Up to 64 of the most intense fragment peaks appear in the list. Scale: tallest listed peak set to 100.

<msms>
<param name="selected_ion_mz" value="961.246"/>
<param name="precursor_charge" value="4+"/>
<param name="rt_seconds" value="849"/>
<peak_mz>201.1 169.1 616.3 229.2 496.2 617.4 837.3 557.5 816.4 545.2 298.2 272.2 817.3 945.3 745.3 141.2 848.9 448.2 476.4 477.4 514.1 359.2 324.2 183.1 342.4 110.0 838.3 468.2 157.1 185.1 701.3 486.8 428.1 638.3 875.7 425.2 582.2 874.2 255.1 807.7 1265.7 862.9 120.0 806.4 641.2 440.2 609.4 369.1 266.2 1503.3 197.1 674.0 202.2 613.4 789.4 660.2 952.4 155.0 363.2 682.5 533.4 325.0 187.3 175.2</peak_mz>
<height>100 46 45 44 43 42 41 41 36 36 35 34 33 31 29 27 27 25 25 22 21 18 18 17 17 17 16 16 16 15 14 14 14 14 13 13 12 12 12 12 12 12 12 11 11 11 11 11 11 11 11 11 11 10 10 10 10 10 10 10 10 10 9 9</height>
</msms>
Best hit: DIITAWHPPAPLPSPGTTAPRPSSIPAPAEAEAWSPR
Estimated confidence: good
Close rivals: none close
PTMs: none
Molecular formula: C175H265N47O51
Monoisotopic mass: 3840.9588 Da
Explained intensity: 49%
Measured neutral mass: 3840.955 Da
Fragment assignments: 201.1: a2; 616.3: y5; 229.2: b2; 496.2: b5-H2O; 837.3: b7; 557.5: y10++; 816.4: y7; 545.2: y4; 272.2: y2; 945.3: y8; 745.3: y6; 514.1: b5; 359.2: y3; 324.2: b3-H2O; 110.0: immonium H; 838.3: b7 13C; 157.1: y1-H2O; 425.2: b4-H2O; 255.1: y2-NH3; 1265.7: y25++; 1503.3: y30++; 175.2: y1

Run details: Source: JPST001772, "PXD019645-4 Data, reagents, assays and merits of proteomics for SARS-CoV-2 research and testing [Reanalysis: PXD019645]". Cleaved with trypsin. Instrument used: Orbitrap Fusion Lumos. MS2 resolution: low (0.5 m/z tolerance).